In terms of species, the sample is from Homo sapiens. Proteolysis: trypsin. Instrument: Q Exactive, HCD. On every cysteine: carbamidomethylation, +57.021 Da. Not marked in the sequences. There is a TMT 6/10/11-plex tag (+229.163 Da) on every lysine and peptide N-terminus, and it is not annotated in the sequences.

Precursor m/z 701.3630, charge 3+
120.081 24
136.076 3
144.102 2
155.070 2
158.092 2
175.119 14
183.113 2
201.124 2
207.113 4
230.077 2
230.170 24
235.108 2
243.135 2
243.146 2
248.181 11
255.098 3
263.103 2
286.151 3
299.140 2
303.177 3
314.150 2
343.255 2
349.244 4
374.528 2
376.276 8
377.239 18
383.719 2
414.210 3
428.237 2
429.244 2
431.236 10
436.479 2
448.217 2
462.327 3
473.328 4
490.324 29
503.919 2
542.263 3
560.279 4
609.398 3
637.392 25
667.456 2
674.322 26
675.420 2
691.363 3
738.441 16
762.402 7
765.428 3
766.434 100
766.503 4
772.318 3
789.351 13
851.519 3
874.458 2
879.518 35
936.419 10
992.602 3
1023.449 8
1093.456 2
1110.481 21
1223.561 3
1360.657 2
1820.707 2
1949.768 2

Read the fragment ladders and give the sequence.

The precursor has m/z 701.3630 and charge 3+, which gives a neutral mass of 2101.067 Da.

y fragments, read from the C-terminus, starting with one water and one proton (19.018):
y1 175.119: +156.101 = R
y2 303.177: +128.058 = Q
y3 431.236: +128.059 = Q
y4 560.279: +129.043 = E
y5 674.322: +114.043 = N
y6 789.351: +115.029 = D
y7 936.419: +147.068 = F
y8 1023.449: +87.030 = S
y9 1110.481: +87.032 = S
y10 1223.561: +113.080 = L/I
Delta (MH+ - last y): 878.51 = residues not identified by this step

b-ion ladder, read starting at the N-terminus, from a single proton (1.007):
b1 377.239: +376.232 = F with the terminal +229.16
b2 490.324: +113.085 = L/I
b3 637.392: +147.068 = F
b4 766.434: +129.042 = E
b5 879.518: +113.084 = L/I
b6 992.602: +113.084 = L/I

Matched to FLFEILSSFDNEQQR, 2101.068 Da calc. The mass differences alone cannot distinguish L from I.

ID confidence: confident, 99%
Peak labels: 175.119 [y1]; 303.177 [y2]; 431.236 [y3]; 560.279 [y4]; 674.322 [y5]; 789.351 [y6]; 936.419 [y7]; 1023.449 [y8]; 1110.481 [y9]; 1223.561 [y10]; 377.239 [b1]; 490.324 [b2]; 637.392 [b3]; 766.434 [b4]; 879.518 [b5]; 992.602 [b6]; 158.092 [y1-17]; 286.151 [y2-17]; 414.210 [y3-17]; 542.263 [y4-18]; 772.318 [y6-17]; 1093.456 [y9-17]; 349.244 [a1]; 462.327 [a2]; 609.398 [a3]; 738.441 [a4]; 851.519 [a5]; 183.113 [int. LS-18]; 201.124 [int. LS]; 207.113 [int. SF-28]; 230.077 [int. DN]; 235.108 [int. SF]; 243.135 [int. EI]; 263.103 [int. FD]; 120.081 [Imm-F]; 230.170 [whole tag]